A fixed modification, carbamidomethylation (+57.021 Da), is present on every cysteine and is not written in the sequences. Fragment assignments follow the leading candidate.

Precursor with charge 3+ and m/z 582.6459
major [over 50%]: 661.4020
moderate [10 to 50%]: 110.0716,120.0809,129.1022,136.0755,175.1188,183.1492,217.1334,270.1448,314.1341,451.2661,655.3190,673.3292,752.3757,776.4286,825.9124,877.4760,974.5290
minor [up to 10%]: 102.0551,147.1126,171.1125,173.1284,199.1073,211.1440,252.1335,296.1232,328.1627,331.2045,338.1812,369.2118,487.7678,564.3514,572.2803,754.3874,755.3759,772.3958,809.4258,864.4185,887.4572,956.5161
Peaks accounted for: none
Best candidate: not identified
Observed mass: 1744.916 Da

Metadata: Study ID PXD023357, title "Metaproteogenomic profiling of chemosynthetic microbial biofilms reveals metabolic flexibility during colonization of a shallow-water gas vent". The sample: organism: microbial mat metagenome (Epsilon- and Gammaproteobacteria); material: filamentous microbial biofilm; setting: shallow-water marine gas vent, about 3 m depth; extract: total protein, Laemmli buffer and urea, in-gel trypsin digest; method: label-free nanoLC-MS/MS, C18, Q Exactive HF, data-dependent acquisition. Digest: trypsin.